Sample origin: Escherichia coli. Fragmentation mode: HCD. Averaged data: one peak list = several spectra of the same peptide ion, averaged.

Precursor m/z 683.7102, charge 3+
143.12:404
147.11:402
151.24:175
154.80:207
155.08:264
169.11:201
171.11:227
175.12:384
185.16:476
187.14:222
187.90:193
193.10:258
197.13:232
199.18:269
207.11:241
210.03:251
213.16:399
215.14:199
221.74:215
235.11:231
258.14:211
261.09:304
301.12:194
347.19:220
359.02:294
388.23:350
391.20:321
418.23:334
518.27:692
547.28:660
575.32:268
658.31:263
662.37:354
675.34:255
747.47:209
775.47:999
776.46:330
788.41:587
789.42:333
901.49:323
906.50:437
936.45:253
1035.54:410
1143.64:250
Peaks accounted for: {"147.11": "y1", "258.14": "y2-18", "261.09": "int(ME)", "347.19": "y3", "388.23": "b7^2", "418.23": "y4", "518.27": "b9^2", "547.28": "y5", "658.31": "y6-17", "662.37": "b6", "675.34": "y6", "775.47": "b7", "776.46": "b7 13C", "788.41": "y7", "901.49": "y8", "906.50": "b8", "1035.54": "b9", "1143.64": "y10"}
Likeliest peptide: RHISPALMELLLQEAAEK
Estimated confidence: very strong, 99%
Formula: C90H153N25O27S
Source protein: Isocitrate dehydrogenase kinase/phosphatase (aceK, P11071)
Residues: 383-400
Taxon: Escherichia coli
Order not shown by the fragments: R1-A6, A16-E17